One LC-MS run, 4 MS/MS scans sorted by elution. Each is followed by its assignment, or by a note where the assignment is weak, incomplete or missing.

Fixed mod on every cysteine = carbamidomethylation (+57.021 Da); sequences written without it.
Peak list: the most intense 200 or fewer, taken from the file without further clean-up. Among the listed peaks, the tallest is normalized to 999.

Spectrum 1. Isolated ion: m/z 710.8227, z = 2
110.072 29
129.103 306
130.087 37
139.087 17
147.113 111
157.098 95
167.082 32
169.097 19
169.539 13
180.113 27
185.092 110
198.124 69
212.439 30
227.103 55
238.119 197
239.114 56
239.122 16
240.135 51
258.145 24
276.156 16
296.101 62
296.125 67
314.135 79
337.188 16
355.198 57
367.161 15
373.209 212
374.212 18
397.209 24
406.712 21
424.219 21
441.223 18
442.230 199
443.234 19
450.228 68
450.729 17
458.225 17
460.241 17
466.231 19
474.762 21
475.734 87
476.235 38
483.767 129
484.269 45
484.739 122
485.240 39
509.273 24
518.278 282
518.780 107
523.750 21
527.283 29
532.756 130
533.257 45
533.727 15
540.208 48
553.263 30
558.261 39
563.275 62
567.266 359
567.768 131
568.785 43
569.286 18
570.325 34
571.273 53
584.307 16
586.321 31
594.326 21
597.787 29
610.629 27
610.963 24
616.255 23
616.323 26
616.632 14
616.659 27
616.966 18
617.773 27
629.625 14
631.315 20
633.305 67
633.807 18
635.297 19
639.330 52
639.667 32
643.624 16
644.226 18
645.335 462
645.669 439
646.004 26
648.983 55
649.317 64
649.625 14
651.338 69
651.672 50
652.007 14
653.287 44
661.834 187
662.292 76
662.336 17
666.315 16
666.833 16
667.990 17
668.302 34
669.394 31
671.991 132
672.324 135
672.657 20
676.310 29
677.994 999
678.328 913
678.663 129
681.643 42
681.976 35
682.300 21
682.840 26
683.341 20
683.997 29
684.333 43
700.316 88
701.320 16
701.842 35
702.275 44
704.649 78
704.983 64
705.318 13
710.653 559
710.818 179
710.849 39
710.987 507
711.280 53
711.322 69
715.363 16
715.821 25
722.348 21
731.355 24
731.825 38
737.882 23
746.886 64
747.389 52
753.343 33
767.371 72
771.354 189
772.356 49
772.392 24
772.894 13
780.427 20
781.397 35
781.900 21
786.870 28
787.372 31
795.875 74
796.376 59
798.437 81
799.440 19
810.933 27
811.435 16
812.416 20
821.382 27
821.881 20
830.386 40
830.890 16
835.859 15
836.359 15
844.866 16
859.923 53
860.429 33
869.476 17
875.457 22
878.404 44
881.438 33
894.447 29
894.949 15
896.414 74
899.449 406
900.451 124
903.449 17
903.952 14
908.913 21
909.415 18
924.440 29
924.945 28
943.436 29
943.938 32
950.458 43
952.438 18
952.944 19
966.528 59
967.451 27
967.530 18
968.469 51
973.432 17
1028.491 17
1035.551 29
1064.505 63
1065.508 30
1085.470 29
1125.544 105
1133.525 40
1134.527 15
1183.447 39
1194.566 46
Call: KS[+79.9663]PPAEEAASPEK, possible; else KSPPAEEAAS[+79.9663]PEK, unlikely
Fragment assignments, assuming the first:
mz,ion
147.11,y1
276.16,y2
373.21,y3
460.24,y4
731.36,y7
1028.49,y10
1125.54,y11
563.28,y11^2
296.10,b2
129.10,y1-H2O
130.09,y1-NH3
258.15,y2-H2O
355.20,y3-H2O
442.23,y4-H2O
584.31,y6-H2O
1194.57,y12-H3PO4
597.79,y12-H3PO4^2
198.12,b2-H3PO4
950.46,b10-H3PO4
475.73,b10-H3PO4^2
661.83,precursor-H3PO4^2
710.82,precursor^2
374.21,y3+i
443.23,y4-H2O+i
476.24,b10-H3PO4^2+i
662.34,precursor-H3PO4^2+i

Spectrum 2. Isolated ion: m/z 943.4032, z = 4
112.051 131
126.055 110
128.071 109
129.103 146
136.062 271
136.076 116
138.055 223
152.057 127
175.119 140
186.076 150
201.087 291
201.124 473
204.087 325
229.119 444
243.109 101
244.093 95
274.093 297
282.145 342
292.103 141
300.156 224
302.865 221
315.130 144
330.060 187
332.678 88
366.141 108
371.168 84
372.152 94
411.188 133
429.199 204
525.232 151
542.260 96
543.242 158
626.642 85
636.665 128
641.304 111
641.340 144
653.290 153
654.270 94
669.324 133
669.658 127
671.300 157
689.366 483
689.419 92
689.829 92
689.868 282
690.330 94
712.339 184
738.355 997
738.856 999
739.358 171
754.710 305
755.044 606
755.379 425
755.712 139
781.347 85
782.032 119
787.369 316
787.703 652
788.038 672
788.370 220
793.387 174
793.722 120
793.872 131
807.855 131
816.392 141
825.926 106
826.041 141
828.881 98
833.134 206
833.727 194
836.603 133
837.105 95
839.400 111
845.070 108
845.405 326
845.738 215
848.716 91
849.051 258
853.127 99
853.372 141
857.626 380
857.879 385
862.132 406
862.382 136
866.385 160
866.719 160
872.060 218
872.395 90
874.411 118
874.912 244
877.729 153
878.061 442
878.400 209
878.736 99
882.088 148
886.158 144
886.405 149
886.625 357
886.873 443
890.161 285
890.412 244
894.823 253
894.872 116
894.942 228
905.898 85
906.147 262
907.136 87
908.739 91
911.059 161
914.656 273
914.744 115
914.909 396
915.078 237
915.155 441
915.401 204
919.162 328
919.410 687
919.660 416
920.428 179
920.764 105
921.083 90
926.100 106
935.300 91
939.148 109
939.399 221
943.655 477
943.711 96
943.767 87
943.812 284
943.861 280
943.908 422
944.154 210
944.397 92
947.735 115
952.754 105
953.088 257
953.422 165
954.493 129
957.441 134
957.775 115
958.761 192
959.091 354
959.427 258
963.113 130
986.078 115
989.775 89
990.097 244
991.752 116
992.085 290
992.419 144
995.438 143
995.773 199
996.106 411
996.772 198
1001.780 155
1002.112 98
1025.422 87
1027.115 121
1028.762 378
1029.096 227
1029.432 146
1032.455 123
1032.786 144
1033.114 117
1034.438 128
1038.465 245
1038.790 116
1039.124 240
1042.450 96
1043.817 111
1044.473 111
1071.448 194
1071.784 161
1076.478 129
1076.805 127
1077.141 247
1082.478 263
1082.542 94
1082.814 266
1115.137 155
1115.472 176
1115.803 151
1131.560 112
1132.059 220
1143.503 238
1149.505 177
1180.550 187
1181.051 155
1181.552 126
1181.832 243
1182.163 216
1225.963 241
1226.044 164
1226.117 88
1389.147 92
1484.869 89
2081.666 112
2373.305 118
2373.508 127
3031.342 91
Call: EVAENQQNQS[+79.9663]SDPEEEKGSQ[+0.9840]PPPAAES[+79.9663]QSSLRR, possible; else EVAENQQN[+0.9840]QS[+79.9663]SDPEEEKGSQPPPAAES[+79.9663]QSSLRR, unlikely
Fragment assignments, assuming the first:
mz,ion
175.12,y1
641.30,y11^2
689.83,y12^2
738.36,y13^2
874.91,y16^2
669.32,y18^3
712.34,y19^3
787.70,y21^3
826.04,y22^3
229.12,b2
300.16,b3
429.20,b4
543.24,b5
671.30,b6
689.37,y13-H3PO4^2
793.87,y14-H2O^2
866.39,y16-NH3^2
954.49,y18-H3PO4^2
1132.06,y21-H3PO4^2
282.15,b3-H2O
411.19,b4-H2O
525.23,b5-H2O
653.29,b6-H2O
654.27,b6-NH3
781.35,b7-H2O
201.12,a2
939.15,precursor-NH3^4
315.13,int. AEN
371.17,int. NQQ
372.15,int. ENQ
669.66,y18^3+i
689.87,y13-H3PO4^2+i
690.33,y12^2+i
738.86,y13^2+i
739.36,y13^2+2i
788.04,y21^3+i
788.37,y21^3+2i
939.40,precursor-NH3^4+i

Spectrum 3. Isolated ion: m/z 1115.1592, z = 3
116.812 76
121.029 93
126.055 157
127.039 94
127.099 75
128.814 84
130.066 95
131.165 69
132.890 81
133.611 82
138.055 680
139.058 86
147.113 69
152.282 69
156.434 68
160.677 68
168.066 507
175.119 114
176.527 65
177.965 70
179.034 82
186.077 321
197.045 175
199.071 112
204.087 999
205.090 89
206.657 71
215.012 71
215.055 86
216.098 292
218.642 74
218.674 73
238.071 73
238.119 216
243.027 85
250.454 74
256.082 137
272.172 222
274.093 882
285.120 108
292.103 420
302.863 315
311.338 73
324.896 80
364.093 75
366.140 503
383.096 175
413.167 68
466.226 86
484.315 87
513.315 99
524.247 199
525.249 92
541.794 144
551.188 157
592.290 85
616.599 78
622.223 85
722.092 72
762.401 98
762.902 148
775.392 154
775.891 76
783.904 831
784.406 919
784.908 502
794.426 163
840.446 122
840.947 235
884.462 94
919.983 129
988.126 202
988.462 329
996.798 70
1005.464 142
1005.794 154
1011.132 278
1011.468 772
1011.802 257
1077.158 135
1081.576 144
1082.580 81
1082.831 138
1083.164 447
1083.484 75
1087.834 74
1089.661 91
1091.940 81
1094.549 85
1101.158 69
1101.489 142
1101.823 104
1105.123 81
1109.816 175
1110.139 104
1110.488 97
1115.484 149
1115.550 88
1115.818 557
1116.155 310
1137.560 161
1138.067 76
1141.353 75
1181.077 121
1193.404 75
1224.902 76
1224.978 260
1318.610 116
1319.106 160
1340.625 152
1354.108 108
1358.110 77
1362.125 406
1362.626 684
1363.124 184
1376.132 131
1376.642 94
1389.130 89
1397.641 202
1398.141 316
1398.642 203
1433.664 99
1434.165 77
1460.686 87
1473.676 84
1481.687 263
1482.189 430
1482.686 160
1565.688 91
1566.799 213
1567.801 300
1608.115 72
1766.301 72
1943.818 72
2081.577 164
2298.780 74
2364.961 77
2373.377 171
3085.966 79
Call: SQS[+79.9663]PAASDCSSSSSSASLPSSGRSSLGSHQLPR with an M+1 precursor, likely; else SQS[+79.9663]PAASDCSSSSSSASLPSSGRSSLGSHQ[+0.9840]LPR, unlikely
Protein match: BAG family molecular chaperone regulator 3 (BAG3, O95817)
Fragment assignments, assuming the first:
mz,ion
175.12,y1
272.17,y2
513.32,y4
794.43,y7
1081.58,y10
216.10,b2
383.10,b3
551.19,b5
622.22,b6
199.07,b2-NH3
285.12,b3-H3PO4
524.25,b6-H3PO4
1141.35,b11-NH3
525.25,b6-H3PO4+i
1082.58,y10+i

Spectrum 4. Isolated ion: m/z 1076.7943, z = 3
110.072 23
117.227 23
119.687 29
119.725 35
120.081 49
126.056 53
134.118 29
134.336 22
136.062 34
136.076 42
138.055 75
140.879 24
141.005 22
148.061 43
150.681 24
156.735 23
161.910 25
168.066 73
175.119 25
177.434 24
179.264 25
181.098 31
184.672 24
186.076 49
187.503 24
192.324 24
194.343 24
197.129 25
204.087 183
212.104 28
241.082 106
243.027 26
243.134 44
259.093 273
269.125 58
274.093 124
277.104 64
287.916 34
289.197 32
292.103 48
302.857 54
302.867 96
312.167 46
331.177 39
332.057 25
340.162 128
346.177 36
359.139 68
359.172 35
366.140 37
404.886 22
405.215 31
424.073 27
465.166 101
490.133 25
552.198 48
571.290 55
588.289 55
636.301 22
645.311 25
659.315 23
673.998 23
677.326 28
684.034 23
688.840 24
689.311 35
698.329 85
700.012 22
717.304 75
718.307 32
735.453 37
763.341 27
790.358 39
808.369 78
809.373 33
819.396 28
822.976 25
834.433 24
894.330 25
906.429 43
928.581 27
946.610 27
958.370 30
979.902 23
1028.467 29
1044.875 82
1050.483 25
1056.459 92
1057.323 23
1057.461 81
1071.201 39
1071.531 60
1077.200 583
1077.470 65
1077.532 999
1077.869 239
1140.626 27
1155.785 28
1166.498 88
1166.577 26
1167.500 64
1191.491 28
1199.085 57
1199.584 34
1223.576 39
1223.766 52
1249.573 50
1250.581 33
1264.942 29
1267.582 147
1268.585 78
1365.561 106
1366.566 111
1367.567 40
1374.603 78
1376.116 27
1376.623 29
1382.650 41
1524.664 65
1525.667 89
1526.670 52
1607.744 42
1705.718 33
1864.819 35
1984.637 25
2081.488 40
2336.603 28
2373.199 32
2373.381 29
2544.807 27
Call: LYQSAGGMPGGM[+15.9949]PGGFPGGGAPPSGGAS[+79.9663]SGPTIEE, possible; else LYQSAGGMPGGM[+15.9949]PGGFPGGGAPPSGGASS[+79.9663]GPTIEE, unlikely; else LYQSAGGMPGGM[+15.9949]PGGFPGGGAPPS[+79.9663]GGASSGPTIEE, unlikely
Protein match: Heat shock cognate 71 kDa protein (HSPA8, P11142)
Fragment assignments, assuming the first:
mz,ion
148.06,y1
277.10,y2
588.29,y5
645.31,y6
1365.56,y14
405.22,b3
677.33,b7
808.37,b8
1166.50,b12
1524.66,b16
259.09,y2-H2O
1267.58,y14-H3PO4
659.32,b7-H2O
790.36,b8-H2O
212.10,int. PGG
269.13,int. PGGG
340.16,int. PGGGA
359.14,int. PGGM[+15.9949]
359.17,int. PGGF
120.08,immonium F
136.08,immonium Y
809.37,b8+i
1167.50,b12+i
1268.59,y14-H3PO4+i
1366.57,y14+i
1367.57,y14+2i
1525.67,b16+i
1526.67,b16+2i

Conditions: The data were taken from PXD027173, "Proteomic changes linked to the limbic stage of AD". Sample species: Homo sapiens. Conditions of this sample: material: brain tissue, entorhinal cortex; clinical group: Alzheimer's disease (Braak stage III-IV); extract: Fe(III)-IMAC phosphopeptide enrichment. The digesting enzyme was trypsin. Instrument used: Q Exactive HF. Fragmentation used: HCD.